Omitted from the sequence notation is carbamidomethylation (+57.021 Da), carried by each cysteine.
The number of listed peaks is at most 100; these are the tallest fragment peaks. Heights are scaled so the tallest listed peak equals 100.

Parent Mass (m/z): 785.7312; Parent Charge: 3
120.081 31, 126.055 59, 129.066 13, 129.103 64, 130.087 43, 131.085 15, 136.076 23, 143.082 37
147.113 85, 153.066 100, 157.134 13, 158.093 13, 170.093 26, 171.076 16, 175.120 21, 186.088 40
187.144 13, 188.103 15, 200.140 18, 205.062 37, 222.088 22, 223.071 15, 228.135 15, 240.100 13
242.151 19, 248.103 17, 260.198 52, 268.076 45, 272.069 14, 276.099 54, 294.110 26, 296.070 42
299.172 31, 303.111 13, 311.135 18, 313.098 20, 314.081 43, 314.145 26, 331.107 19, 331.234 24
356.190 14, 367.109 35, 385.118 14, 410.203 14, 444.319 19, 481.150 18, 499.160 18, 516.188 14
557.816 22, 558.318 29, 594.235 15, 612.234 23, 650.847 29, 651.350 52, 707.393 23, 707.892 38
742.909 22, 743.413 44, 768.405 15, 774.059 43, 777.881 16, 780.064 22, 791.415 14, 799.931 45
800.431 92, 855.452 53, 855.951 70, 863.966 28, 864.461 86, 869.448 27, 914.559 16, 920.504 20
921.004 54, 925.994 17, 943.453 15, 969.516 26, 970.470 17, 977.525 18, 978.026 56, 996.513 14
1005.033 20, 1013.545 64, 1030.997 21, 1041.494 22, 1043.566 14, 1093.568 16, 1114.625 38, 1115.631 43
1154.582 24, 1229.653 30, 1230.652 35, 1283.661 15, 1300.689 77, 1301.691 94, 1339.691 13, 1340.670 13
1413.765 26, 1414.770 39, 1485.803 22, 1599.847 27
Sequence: [+42.0106]-QCANLQNAIADAEQRGELALK, moderate
Fragment assignments: y12 M+1 1301.691; y1 147.113; y12 1300.689; y16-NH3 2+ M+1 855.951; y1-H2O 129.103; y16-NH3 2+ 855.452; y2 260.198; y15 2+ 799.931; b2-NH3 314.081; y1-NH3 130.087; y10 M+1 1115.631; y13 M+1 1414.770; y13 2+ M+1 707.892; y10 1114.625; a1 143.082; y11 M+1 1230.652; internal ANL 299.172; y11 1229.653; y10 2+ M+1 558.318; y12 2+ 650.847; y16 2+ 863.966; y13 1413.765; internal QNA 314.145; y3 331.234; y13 2+ 707.393; y10 2+ 557.816; y14 2+ 742.909; p-NH3 3+ 780.064; y17 2+ 920.504; b2-H2O 313.098; b2 331.107; y4 444.319; y18 2+ 977.525; b4-NH3 499.160; b1 171.076; y12-NH3 1283.661; b4 516.188; b3-NH3 385.118; y15-NH3 2+ 791.415; a2 303.111

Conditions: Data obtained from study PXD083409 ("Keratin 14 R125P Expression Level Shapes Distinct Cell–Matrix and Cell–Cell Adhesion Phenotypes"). The sample was taken from Homo sapiens. Conditions of this sample: material: integrin adhesion complexes from keratinocytes; time: 72 h culture; extract: DTBP-crosslinked integrin adhesion complex isolation, in-gel trypsin digestion. Proteolysis: trypsin. Instrument | Q Exactive HF.